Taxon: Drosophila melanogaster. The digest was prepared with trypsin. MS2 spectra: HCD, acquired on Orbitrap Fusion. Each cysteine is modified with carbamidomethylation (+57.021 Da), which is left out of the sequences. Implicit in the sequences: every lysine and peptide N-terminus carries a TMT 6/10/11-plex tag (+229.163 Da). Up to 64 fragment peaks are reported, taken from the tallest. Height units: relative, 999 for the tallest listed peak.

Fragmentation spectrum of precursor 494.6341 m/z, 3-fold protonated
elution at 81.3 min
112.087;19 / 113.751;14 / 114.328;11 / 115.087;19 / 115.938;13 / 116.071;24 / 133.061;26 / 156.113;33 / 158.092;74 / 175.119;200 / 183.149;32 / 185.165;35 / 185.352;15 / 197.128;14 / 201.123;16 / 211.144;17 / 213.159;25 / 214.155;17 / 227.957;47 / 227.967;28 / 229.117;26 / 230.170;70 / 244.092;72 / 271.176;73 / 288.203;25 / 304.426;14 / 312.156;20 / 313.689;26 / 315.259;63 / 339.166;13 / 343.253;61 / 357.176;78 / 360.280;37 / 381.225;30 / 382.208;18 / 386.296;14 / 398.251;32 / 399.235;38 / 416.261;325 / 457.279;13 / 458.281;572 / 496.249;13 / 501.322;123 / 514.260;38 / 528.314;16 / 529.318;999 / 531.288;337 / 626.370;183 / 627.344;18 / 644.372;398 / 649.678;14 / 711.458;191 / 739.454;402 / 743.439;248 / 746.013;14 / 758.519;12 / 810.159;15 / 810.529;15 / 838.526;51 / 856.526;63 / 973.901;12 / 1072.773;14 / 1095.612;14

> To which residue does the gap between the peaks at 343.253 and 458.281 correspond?
The interval measures 115.028 and matches aspartate (D), residue mass 115.027.

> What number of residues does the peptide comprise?
It contains 11 residues.

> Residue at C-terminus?
Arginine, R.

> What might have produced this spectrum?
IDAPLVLDQLR
Confidence: firm, 99%

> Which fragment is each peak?
112.087 -> R-NH3 immonium | 158.092 -> y1-NH3 | 175.119 -> y1 | 183.149 -> internal PL-CO | 185.165 -> internal LV-CO | 201.123 -> internal LD-CO | 211.144 -> internal PL | 213.159 -> internal LV | 229.117 -> internal LD | 230.170 -> cleaved tag | 244.092 -> internal DQ | 271.176 -> y2-NH3 | 288.203 -> y2 | 315.259 -> a1 | 343.253 -> b1 | 357.176 -> internal LDQ | 398.251 -> y3-H2O | 399.235 -> y3-NH3 | 416.261 -> y3 | 458.281 -> b2 | 501.322 -> a3 | 514.260 -> y4-NH3 | 529.318 -> b3 | 531.288 -> y4 | 626.370 -> b4 | 627.344 -> y5-NH3 | 644.372 -> y5 | 711.458 -> a5 | 739.454 -> b5 | 743.439 -> y6 | 810.529 -> a6 | 838.526 -> b6 | 856.526 -> y7

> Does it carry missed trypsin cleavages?
It has none.

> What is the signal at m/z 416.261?
m/z 416.261 is y3: the last 3 residues (QLR), charge 1+.